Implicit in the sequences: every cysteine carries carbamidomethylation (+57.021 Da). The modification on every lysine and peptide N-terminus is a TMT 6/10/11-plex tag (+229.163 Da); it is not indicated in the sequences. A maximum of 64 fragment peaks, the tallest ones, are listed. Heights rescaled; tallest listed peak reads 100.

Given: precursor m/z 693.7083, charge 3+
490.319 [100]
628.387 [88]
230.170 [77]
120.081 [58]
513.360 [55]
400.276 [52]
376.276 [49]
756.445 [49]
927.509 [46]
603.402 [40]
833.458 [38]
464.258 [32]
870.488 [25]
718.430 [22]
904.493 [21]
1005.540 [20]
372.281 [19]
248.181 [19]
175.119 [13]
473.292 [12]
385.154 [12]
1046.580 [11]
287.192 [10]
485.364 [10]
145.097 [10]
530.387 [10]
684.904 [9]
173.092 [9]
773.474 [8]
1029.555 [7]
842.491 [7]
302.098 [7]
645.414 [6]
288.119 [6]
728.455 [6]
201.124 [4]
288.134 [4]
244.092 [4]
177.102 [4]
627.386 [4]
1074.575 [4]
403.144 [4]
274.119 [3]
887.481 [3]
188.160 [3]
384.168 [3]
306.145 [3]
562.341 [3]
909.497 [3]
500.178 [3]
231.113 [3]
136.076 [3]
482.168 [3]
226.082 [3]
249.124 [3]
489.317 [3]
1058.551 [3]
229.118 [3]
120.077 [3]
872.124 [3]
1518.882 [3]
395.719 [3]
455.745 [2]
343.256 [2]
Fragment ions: y1 +K 376.276, y2 +N 490.319, y3 +I 603.402, y4 +D 718.430, y5 +D 833.458, y6 +A 904.493, y7 +T 1005.540, b1 +G 287.192, b2 +L 400.276, b3 +L 513.360, b4 +D 628.387, b5 +Q 756.445, b6 +N 870.488, b7 +G 927.509, b8 +F 1074.575, y2-NH3 473.292, b7-H2O 909.497, a2 372.281, a3 485.364, a5 728.455, a6 842.491, a8 1046.580, int. TA-CO 145.097, int. TA 173.092, int. LD-CO 201.124, int. LD 229.118, int. FT-H2O 231.113, int. DQ 244.092, int. FT 249.124, int. TAD 288.119, int. GFT-H2O 288.134, int. ADD 302.098, int. GFT 306.145, int. TADD 403.144, Imm-F 120.081, intact tag 230.170
Interpretation: GLLDQNGFTADDINK
ID confidence: 0.99
Alternatives: none close
Mods: only the fixed ones; Chemical formula: C85[13C]8H149N21[15N]2O30; Precursor error: -0.9 ppm; Cleavages seen: 14 of 14; Species: Homo sapiens

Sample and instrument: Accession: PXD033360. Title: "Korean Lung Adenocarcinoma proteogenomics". The sample analysed here came from Homo sapiens. The sample: material: lung tissue; clinical group: never-smoker lung adenocarcinoma without EGFR or ALK alteration; extract: tryptic peptides, high-pH reversed-phase fraction, global proteome; fraction: 16. Digestion protease: trypsin. The fragmentation method was HCD, and the measurements were made on Q Exactive.